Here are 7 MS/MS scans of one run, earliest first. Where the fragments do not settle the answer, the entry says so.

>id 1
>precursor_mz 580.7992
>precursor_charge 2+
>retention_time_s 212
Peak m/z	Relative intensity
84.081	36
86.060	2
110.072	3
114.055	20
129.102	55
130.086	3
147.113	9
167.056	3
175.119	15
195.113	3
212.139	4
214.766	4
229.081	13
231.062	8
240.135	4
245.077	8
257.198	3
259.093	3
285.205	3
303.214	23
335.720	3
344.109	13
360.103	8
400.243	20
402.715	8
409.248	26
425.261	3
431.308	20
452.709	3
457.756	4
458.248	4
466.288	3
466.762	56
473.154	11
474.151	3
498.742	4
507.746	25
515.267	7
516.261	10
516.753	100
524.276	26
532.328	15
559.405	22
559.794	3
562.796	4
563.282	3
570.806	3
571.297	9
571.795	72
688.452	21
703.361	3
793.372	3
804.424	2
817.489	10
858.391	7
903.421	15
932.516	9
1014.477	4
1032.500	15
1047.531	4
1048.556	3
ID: unidentified

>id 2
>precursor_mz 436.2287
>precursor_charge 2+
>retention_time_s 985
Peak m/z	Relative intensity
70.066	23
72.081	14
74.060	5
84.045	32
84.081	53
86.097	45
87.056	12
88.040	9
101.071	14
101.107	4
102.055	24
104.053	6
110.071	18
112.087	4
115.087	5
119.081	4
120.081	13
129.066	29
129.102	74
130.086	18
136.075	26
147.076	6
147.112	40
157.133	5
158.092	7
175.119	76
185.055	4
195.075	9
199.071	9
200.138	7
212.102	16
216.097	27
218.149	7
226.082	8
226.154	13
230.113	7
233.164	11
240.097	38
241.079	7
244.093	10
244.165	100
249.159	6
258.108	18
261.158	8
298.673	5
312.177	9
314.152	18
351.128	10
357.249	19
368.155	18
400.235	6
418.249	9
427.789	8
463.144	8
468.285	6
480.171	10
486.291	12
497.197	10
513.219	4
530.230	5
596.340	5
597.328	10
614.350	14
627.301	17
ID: EQQELPK
Est. probability: 0.95
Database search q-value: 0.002 | Order not fixed by the main ion series: E1-Q2
Fragment annotation: y2 at 244.17 | y1-H2O at 129.10 | K-NH3 immonium at 84.08 | L/I immonium at 86.10 | y1 at 147.11 | b2-H2O at 240.10 | E-H2O immonium at 84.05 | a1 at 102.06 | P immonium at 70.07 | y3 at 357.25 | y1-NH3 at 130.09 | b2 at 258.11 | b3-H2O at 368.16 | y5 at 614.35 | Q immonium at 101.07 | y2-H2O at 226.15 | y4 at 486.29 | y5-NH3 at 597.33 | b4-H2O at 497.20 | a2 at 230.11 | b2-NH3 at 241.08 | y4-H2O at 468.29 | y5-H2O at 596.34 | y5-H2O^2 at 298.67 | K immonium at 101.11

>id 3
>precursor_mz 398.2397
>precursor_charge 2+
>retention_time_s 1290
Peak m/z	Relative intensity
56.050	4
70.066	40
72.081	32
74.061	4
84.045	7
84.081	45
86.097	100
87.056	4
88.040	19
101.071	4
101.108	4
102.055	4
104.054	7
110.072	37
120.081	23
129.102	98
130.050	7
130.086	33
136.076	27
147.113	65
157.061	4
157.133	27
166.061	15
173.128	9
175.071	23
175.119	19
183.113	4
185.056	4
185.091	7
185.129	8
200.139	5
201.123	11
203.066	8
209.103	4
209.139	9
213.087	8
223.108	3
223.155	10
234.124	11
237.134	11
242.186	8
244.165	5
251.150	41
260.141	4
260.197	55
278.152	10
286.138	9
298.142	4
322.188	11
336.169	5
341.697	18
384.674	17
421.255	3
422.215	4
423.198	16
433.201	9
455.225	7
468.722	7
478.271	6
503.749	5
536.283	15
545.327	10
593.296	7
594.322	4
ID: LHAVDLK
Est. probability: 0.85
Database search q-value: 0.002 | Order not fixed by the main ion series: none
Fragment annotation: L/I immonium at 86.10 | y1-H2O at 129.10 | y1 at 147.11 | y2 at 260.20 | K-NH3 immonium at 84.08 | b2 at 251.15 | H immonium at 110.07 | y1-NH3 at 130.09 | V immonium at 72.08 | D immonium at 88.04 | y6^2 at 341.70 | internal HAVD at 423.20 | b5 at 536.28 | b3 at 322.19 | a2 at 223.16 | y5 at 545.33 | internal AVD at 286.14 | y2-H2O at 242.19 | K immonium at 101.11 | internal HA at 209.10 | b4 at 421.26

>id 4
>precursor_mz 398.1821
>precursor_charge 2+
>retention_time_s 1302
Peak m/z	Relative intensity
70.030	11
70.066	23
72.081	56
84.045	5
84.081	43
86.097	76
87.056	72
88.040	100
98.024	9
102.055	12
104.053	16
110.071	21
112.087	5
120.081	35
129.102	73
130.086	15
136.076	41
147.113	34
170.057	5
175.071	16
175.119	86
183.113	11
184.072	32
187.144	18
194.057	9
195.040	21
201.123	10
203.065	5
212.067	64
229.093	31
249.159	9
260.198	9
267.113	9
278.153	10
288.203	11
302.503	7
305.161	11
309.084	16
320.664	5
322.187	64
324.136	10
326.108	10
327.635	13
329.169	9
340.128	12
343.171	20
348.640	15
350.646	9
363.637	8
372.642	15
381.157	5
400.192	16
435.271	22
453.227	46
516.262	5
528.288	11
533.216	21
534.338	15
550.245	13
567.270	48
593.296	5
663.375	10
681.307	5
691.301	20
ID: no reliable match

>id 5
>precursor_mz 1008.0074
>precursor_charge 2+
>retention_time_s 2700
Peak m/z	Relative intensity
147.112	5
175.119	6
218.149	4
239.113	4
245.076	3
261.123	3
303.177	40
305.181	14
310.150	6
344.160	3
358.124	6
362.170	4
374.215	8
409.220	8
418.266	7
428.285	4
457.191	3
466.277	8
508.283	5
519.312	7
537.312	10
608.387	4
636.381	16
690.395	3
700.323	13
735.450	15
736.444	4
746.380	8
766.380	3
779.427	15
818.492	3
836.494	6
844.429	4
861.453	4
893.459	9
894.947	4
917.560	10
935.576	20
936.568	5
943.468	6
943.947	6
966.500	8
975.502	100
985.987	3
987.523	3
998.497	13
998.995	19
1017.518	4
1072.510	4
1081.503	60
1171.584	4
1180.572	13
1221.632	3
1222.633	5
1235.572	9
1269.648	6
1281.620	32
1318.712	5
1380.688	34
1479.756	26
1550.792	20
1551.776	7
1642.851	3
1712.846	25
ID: LQIEQTGLDRDSQLDQR
Est. probability: 0.60
Fragment annotation: y2 at 303.18 | b15 at 1712.85 | precursor-H2O^2 at 999.00 | y6 at 746.38 | y1 at 175.12 | b11 at 1269.65 | y8 at 1017.52 | y13^2 at 766.38

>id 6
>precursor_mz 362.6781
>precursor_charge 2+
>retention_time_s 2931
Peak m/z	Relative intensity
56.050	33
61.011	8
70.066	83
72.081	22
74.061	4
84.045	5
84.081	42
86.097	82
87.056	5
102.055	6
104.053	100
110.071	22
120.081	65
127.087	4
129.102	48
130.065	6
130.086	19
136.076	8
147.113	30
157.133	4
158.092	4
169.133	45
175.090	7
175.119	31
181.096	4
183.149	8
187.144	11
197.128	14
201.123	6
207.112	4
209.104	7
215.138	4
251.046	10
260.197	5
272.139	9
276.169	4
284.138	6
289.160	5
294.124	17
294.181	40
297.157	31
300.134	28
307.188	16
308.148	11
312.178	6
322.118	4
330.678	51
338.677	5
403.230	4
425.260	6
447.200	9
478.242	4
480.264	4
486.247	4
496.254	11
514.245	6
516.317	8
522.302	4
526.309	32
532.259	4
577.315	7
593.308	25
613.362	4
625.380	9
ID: no peptide assigned

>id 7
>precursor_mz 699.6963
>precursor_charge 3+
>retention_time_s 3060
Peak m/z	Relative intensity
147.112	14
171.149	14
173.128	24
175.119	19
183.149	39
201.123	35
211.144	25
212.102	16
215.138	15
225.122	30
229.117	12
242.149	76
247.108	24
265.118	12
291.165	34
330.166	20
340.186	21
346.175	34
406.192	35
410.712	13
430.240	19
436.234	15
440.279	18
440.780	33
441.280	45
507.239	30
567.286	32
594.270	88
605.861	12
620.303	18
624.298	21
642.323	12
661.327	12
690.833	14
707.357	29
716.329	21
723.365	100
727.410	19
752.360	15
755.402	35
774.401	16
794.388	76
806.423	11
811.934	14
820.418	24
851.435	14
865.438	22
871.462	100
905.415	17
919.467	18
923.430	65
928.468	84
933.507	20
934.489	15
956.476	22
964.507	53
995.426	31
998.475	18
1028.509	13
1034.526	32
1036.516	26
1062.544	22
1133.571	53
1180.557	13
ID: no reliable match

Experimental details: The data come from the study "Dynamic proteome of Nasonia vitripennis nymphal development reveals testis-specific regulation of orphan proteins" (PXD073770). Material from Nasonia vitripennis was analysed. Proteins were cut into peptides with trypsin. Instrument for these spectra: Q Exactive HF.